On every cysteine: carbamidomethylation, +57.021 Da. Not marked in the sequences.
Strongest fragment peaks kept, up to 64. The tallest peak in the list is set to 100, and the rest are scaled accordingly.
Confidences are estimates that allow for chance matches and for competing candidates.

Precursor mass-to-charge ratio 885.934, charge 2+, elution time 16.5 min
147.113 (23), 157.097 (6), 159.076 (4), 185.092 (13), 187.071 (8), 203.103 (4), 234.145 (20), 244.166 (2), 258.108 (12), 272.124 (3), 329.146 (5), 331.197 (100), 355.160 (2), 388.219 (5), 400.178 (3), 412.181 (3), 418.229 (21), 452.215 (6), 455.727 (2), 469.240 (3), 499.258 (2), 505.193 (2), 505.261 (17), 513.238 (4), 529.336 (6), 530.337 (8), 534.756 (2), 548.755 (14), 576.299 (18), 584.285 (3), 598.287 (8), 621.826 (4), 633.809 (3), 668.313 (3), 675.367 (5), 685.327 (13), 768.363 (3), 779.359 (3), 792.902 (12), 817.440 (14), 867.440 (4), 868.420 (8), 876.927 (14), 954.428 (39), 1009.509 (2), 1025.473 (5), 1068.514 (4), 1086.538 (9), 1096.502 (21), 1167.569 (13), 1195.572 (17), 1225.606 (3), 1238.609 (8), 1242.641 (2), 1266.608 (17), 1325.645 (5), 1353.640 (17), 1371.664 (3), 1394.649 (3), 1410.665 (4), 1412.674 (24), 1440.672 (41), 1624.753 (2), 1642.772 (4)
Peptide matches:
  GEAAAERPGDAAVASSPSK	very high, 99%
Mods: none
Molecular formula: C72H119N23O29
Calculated monoisotopic mass: 1769.8544 Da
Matched intensity: 87%
Bond coverage: 15 of 18
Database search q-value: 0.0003
Neutral mass: 1769.853 Da
Labelled peaks:
* 147.113 = y1
* 234.145 = y2
* 331.197 = y3
* 418.229 = y4
* 505.261 = y5
* 576.299 = y6
* 675.367 = y7
* 817.440 = y9
* 1086.538 = y12
* 1242.641 = y13
* 621.826 = y13^2+
* 792.902 = y17^2+
* 187.071 = b2
* 258.108 = b3
* 329.146 = b4
* 400.178 = b5
* 685.327 = b7
* 954.428 = b10
* 1025.473 = b11
* 513.238 = b11^2+
* 1096.502 = b12
* 548.755 = b12^2+
* 1195.572 = b13
* 598.287 = b13^2+
* 1266.608 = b14
* 633.809 = b14^2+
* 1353.640 = b15
* 1440.672 = b16
* 1624.753 = b18
* 159.076 = a2
* 1068.514 = a12
* 1167.569 = a13
* 1238.609 = a14
* 1325.645 = a15
* 1412.674 = a16
* 876.927 = precursor-H2O^2+
* 157.097 = int(SP-CO)
* 185.092 = int(SP)
* 272.124 = int(EAA)
* 412.181 = int(PGDAA)

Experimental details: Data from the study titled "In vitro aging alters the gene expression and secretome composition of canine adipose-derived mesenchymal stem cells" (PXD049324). The sample material stems from Canis lupus familiaris. The sample: strain: adipose-derived mesenchymal stem cells; material: secretome (conditioned culture medium); health: healthy donor; medium: serum-free DMEM low glucose, 48 h; extract: TCA/deoxycholate protein precipitation, trypsin digest. Protein cleavage by trypsin. Tandem mass spectra were obtained on Q Exactive Plus.